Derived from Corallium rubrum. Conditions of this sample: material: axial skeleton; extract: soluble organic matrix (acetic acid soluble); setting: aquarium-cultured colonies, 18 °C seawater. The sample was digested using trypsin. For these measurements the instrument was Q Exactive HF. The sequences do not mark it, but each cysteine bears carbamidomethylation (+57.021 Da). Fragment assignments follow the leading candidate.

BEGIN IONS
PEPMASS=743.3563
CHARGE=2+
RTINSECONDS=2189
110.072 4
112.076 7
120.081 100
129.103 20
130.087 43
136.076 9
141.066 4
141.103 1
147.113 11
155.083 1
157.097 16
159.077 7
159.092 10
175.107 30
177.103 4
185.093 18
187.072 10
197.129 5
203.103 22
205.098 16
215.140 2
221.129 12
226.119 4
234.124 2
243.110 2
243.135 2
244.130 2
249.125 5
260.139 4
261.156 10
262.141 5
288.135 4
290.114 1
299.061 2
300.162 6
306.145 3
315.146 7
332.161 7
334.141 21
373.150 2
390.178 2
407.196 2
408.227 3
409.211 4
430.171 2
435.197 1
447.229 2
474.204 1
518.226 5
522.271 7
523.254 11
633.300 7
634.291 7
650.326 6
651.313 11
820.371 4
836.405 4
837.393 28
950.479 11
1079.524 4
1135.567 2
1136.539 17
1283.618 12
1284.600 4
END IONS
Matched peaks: 147.113 y1 +K, 262.141 y2 +N(+0.98), 409.211 y3 +F, 523.254 y4 +N, 651.313 y5 +Q, 837.393 y6 +W, 950.479 y7 +I, 1079.524 y8 +E, 1136.539 y9 +G, 1283.618 y10 +F, 203.103 b2 +TT, 407.196 b4 +FG, 129.103 y1-18, 130.087 y1-17, 244.130 y2-18, 634.291 y5-17, 820.371 y6-17, 633.300 y10-18(2+), 185.093 b2-18, 332.161 b3-18, 518.226 b5-18, 175.107 a2, 159.077 int(GE-28), 177.103 int(FG-28), 187.072 int(GE), 205.098 int(FG), 215.140 int(EI-28), 221.129 int(TF-28), 243.110 int(QN), 243.135 int(EI), 249.125 int(TF), 288.135 int(TFG-18), 306.145 int(TFG), 315.146 int(WQ), 334.141 int(FGE), 390.178 int(QNF), 447.229 int(FGEI), 120.081 immonium F, 159.092 immonium W
Interpretation: TTFGEIWQNFN(+0.98)K (0.60); or TTFGEIWQN(+0.98)FNK (0.30); or TTFGEIWQ(+0.98)NFNK (0.05)
From protein: Scleritin (I1VRM5) | Location: 112-123